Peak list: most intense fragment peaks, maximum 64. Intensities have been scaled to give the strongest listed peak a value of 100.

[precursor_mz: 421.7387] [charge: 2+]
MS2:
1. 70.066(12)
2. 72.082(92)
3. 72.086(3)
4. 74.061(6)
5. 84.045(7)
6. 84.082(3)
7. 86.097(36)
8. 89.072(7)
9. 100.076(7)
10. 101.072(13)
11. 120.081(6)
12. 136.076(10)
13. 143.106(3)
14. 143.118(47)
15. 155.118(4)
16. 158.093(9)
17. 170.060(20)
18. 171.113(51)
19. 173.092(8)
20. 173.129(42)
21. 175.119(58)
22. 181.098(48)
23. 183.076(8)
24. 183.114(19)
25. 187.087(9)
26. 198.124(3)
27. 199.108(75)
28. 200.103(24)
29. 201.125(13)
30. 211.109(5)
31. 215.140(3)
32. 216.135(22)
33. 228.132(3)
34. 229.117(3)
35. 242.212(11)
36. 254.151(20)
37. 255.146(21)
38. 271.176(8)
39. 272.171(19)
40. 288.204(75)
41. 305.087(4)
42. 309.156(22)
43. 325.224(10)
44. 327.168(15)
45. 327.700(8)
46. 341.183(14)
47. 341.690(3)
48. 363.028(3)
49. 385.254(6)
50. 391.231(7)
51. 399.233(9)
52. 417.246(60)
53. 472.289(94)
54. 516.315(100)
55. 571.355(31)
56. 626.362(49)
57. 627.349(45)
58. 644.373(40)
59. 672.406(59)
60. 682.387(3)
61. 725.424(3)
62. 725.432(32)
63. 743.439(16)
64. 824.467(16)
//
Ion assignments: y1 (175.119), y2 (288.204), y4 (516.315), y5 (644.373), b2 (199.108), b3 (327.168), y1-NH3 (158.093), y2-NH3 (271.176), y5-H2O (626.362), y5-NH3 (627.349), b2-H2O (181.098), b3-H2O (309.156), a1 (74.061), a2 (171.113), internal EV-CO (201.125), internal EV-H2O (211.109), internal EV (229.117), imm P (70.066), imm V (72.082), imm E-H2O (84.045), imm L/I (86.097), imm Q (101.072)
Proposed peptides:
1) TPQEVLR (uncertain)
2) TPQVELR (outside chance)
These differ by one swap of neighbours.

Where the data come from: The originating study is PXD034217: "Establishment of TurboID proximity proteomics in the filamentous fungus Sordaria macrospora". Sample organism: Sordaria macrospora. The sample: material: mycelium; medium: Sordaria Westergaard's medium with 50 nM biotin and 40 mg/L arginine; time: 4 days growth; treatment: biotin boost 10 µM, 30 min; extract: biotin affinity purification (Strep-Tactin). Proteins were cut into peptides with trypsin. The instrument used was Q Exactive HF. Peaks come from MaxQuant's processed lists, in which most multiply charged fragments are given as 1+.